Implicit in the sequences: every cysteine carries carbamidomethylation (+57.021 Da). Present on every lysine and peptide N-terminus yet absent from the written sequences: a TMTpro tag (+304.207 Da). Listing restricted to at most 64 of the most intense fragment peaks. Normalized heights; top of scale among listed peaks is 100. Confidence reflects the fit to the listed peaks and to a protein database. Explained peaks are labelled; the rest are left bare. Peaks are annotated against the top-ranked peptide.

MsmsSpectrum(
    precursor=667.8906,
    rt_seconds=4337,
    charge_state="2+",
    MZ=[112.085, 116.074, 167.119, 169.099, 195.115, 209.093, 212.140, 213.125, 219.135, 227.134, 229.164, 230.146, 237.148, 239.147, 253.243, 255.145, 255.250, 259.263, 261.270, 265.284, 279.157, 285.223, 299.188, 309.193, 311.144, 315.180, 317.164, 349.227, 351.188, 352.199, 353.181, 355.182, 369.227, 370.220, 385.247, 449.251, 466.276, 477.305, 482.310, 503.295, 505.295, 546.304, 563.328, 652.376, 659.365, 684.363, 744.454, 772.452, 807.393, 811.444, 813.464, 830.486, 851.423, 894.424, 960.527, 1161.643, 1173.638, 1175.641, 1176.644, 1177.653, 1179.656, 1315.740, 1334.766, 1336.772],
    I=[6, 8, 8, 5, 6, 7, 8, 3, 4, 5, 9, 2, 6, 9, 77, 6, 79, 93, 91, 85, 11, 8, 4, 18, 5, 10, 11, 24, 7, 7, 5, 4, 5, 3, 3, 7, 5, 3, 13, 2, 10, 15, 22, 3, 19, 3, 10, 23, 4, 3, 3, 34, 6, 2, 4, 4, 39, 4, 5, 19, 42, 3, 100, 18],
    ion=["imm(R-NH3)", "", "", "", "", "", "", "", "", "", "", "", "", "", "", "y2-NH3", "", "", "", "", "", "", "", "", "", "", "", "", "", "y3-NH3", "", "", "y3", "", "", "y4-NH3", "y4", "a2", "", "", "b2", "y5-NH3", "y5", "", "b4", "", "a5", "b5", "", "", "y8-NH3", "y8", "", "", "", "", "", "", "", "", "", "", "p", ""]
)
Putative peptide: AEPGIPPPPR
Confidence: 90%
Other candidates: none close
Modified residues: only the fixed ones
Formula: C55[13C]7H100N14[15N]2O16
Monoisotopic mass: 1333.7679 Da
Precursor error: -0.9 ppm
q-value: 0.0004
Observed mass: 1333.767 Da
Order not shown by the fragments: A1-E2, P3-G4, P8-R10

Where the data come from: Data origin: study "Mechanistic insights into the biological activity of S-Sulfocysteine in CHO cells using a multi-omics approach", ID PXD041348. Organism of origin: Cricetulus griseus. The proteins underwent trypsin digestion. MS/MS acquired on timsTOF Pro.